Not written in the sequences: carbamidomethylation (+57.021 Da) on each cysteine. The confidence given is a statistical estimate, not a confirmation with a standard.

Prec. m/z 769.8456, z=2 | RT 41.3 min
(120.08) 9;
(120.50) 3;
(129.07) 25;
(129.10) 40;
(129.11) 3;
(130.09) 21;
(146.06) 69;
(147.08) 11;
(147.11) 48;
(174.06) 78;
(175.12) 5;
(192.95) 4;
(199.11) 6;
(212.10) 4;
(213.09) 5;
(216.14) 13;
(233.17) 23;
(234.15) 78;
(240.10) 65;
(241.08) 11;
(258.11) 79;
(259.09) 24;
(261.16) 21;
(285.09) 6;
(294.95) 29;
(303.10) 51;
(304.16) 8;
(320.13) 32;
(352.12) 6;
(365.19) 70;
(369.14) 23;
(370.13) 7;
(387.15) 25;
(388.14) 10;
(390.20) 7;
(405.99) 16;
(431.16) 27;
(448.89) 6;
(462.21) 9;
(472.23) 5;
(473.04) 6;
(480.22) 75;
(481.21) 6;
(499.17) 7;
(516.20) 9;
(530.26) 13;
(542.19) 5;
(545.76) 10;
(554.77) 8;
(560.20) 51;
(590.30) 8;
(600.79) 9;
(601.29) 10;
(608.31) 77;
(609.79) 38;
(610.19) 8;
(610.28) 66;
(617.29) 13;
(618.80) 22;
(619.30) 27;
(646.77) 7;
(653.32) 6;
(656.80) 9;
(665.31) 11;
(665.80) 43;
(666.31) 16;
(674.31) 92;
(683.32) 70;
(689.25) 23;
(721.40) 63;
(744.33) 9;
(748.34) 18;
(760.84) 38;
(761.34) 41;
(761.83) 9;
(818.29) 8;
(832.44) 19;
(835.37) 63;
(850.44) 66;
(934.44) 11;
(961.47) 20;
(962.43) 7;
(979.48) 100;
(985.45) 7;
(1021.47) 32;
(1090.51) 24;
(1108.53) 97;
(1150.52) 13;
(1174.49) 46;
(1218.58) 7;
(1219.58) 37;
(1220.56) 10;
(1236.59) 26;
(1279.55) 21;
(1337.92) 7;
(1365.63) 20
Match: [Acetyl]-MEQEEELKDMSK
Certainty: 99%
Modifications: acetylation on the N-terminus
Elemental formula: C62H103N15O26S2
Calculated monoisotopic mass: 1537.6640 Da
Bond coverage: 11 of 11
Organism: Homo sapiens
Precursor neutral mass: 1537.677 Da
Annotated peaks: 129.10: y1-H2O; 130.09: y1-NH3; 146.06: a1; 147.11: y1; 174.06: b1; 216.14: y2-H2O; 234.15: y2; 240.10: internal EQ-H2O; 241.08: internal EE-H2O; 258.11: internal EQ; 259.09: internal EE; 285.09: b2-H2O; 303.10: b2; 365.19: y3; 369.14: internal EQE-H2O; 387.15: internal EQE; 431.16: b3; 462.21: y4-H2O; 480.22: y4; 516.20: internal EQEE; 542.19: b4-H2O; 545.76: y9-H2O²⁺; 554.77: y9²⁺; 560.20: b4; 590.30: y5-H2O; 608.31: y5; 609.79: y10-H2O²⁺; 610.28: y10-NH3²⁺; 618.80: y10²⁺; 619.30: y10²⁺ isotope; 674.31: y11-H2O²⁺; 683.32: y11²⁺; 689.25: b5; 721.40: y6; 760.84: prec-H2O²⁺; 761.34: prec-NH3²⁺; 818.29: b6; 832.44: y7-H2O; 850.44: y7; 961.47: y8-H2O; 979.48: y8; 1090.51: y9-H2O; 1108.53: y9; 1174.49: b9; 1218.58: y10-H2O; 1236.59: y10; 1365.63: y11

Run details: The sample was sourced from Homo sapiens. Digested with trypsin. The spectra were recorded with HCD fragmentation.